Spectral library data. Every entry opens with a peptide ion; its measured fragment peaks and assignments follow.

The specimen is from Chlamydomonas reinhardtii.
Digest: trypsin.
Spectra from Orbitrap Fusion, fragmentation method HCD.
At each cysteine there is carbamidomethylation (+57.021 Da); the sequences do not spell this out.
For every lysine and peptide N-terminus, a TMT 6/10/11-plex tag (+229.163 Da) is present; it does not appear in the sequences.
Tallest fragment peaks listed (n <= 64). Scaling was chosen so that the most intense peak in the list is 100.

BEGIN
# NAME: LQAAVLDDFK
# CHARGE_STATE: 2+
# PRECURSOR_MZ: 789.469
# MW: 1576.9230
mz,Rel. Int.,ion
120.081,6.3,Imm-F
136.076,3.6,
173.473,15.0,
175.119,5.4,
226.118,4.0,
230.170,32.4,intact tag
248.181,7.0,
272.173,4.2,
315.261,4.6,a1
329.241,3.8,
343.255,12.2,b1
376.274,18.4,y1
377.282,5.0,
415.240,3.8,
433.297,5.5,
471.313,6.7,b2
473.330,8.5,
489.361,3.8,
523.345,17.8,y2
541.396,4.8,
542.352,7.2,b3
562.352,3.6,
613.389,5.8,b4
619.335,5.3,
638.376,10.2,y3
676.384,5.4,
712.457,8.4,b5
737.420,100.0,
746.395,10.9,
747.445,5.2,
753.407,4.0,y4
772.362,3.8,
780.956,4.7,precursor-NH3++
783.747,3.5,
827.479,4.9,
866.492,9.0,y5
879.448,6.0,
894.519,3.5,
903.450,5.0,
904.485,5.8,
940.566,9.0,b7
941.552,4.4,
965.559,5.7,y6
970.563,3.7,
1036.587,6.1,y7
1051.607,3.8,
1055.592,18.2,b8
1056.568,5.0,
1063.483,3.6,
1089.595,3.7,y8-H2O
1106.074,3.8,
1106.579,8.2,
1107.621,8.0,y8
1164.639,5.0,
1202.657,7.0,b9
1218.655,5.1,y9-NH3
1235.681,7.0,y9
1244.737,3.5,
1348.752,5.7,
1405.785,4.5,
1420.817,16.6,
1421.802,8.8,
1422.796,9.5,
1424.755,8.1,
END
Confidence: 99%

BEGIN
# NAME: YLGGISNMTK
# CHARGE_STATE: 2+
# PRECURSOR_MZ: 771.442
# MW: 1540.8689
mz,Rel. Int.,ion
153.857,3.4,
173.149,2.5,
173.462,2.2,
173.481,3.7,
176.159,5.1,
188.160,2.4,
230.170,52.7,intact tag
331.221,1.9,
365.238,14.4,a1
376.275,21.0,y1
393.234,43.3,b1
430.289,2.1,
456.044,1.6,
473.328,1.7,
477.324,12.8,y2
485.239,1.7,
505.309,1.9,
506.318,25.1,b2
563.339,8.7,b3
608.363,8.6,y3
620.361,14.8,b4
652.303,1.8,
692.883,2.7,
705.461,9.7,
721.405,1.7,
722.411,8.4,y4
733.446,17.9,b5
748.428,3.4,
749.427,8.1,
762.436,13.4,precursor-H2O++
762.931,21.2,precursor-NH3++
792.435,1.7,
807.408,1.7,
808.436,2.3,
809.439,31.5,y5
820.476,8.4,b6
837.512,2.4,
879.433,3.2,
881.467,1.6,
916.496,1.7,
922.529,7.5,y6
934.523,13.6,b7
979.551,14.0,y7
992.528,1.8,
993.536,1.9,
1036.567,47.9,y8
1065.559,12.2,b8
1079.580,2.0,
1111.644,2.6,
1122.582,2.1,
1138.619,2.0,a9
1141.625,2.1,
1148.633,1.6,
1149.653,38.6,y9
1166.612,10.9,b9
1184.615,6.1,
1227.610,1.8,
1295.703,1.9,
1312.715,20.6,
1366.742,6.6,
1367.722,7.0,
1383.756,6.3,
1384.750,100.0,
1394.668,1.6,
END
Confidence: 99%

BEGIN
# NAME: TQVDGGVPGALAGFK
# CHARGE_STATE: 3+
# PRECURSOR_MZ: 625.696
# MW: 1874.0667
mz,Rel. Int.,ion
120.081,3.4,Imm-F
136.075,2.5,
155.082,16.5,internal-PG
157.133,2.0,internal-AL-CO
173.469,4.6,
175.120,1.6,
185.129,2.6,internal-AL
198.124,4.8,
221.084,1.7,
225.043,2.0,
226.119,35.7,internal-PGA
230.171,8.6,intact tag
239.095,3.8,
295.103,1.6,
297.156,2.2,
311.209,10.1,
329.211,1.8,
339.203,10.6,internal-PGAL
365.698,2.8,
376.276,27.4,y1
382.245,5.7,
394.213,2.8,
410.240,6.9,internal-PGALA
439.267,2.0,
443.745,4.3,
459.276,4.7,b2
467.263,2.2,internal-PGALAG
475.345,2.4,
489.361,2.1,
495.303,14.6,y8++
523.345,17.9,y2
536.306,1.5,
558.346,4.0,b3
576.400,2.7,
579.357,1.6,
580.367,72.7,y3
589.321,4.5,
642.368,2.6,
650.398,1.6,
651.404,51.3,y4
657.416,1.8,
673.373,9.8,b4
689.484,3.0,
730.393,3.9,b5
737.437,1.9,
759.428,3.1,
764.489,15.2,y5
769.404,2.1,b6-H2O
786.413,2.2,
787.416,60.7,b6
814.462,2.8,
835.528,3.6,y6
858.490,28.4,a7
868.475,4.2,b7-H2O
885.483,2.8,
886.485,100.0,b7
892.545,7.7,y7
989.604,16.1,y8
991.596,2.1,
1040.557,4.5,b9
1083.601,2.2,a10
1093.612,3.2,
1096.620,2.2,
1111.597,15.5,b10
END
Confidence: 99%